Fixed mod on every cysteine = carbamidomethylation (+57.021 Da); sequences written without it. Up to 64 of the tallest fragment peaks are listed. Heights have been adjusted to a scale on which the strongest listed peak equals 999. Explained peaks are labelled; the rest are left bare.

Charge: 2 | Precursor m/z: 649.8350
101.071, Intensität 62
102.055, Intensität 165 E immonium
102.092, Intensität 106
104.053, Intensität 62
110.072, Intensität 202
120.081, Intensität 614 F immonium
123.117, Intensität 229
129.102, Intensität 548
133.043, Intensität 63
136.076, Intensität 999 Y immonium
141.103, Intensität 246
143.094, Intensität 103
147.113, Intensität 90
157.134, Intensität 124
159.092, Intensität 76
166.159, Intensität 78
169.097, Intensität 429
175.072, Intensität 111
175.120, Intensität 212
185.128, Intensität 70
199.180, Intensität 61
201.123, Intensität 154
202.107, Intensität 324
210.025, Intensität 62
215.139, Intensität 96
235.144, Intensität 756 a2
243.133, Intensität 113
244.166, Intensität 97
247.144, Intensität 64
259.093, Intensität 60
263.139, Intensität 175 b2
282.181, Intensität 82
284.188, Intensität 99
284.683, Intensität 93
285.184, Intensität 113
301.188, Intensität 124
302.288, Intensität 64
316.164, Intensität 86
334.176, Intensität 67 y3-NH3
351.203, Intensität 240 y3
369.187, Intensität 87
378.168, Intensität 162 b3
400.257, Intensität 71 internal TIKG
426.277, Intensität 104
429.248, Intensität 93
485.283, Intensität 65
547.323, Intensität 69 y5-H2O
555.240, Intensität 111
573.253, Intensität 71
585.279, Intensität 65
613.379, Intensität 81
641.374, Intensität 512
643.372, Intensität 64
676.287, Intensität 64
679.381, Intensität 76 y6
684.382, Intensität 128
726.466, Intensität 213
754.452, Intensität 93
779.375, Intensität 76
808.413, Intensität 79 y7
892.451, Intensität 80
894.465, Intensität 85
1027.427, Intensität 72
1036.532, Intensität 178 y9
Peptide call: YVDLENTIKGF (more likely than not, 75%)
Observed mass: 1297.655 Da

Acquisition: The sample comes from Ectocarpus siliculosus. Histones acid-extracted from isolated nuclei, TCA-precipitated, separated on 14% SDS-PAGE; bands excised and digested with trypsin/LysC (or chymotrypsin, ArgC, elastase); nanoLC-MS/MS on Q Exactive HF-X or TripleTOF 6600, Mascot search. Sample details: strain: Ec32; material: histones from isolated nuclei; extract: acid-extracted histones, SDS-PAGE gel band, protease digest. Proteins were proteolysed with trypsin. Measured on Q Exactive HF-X (HCD).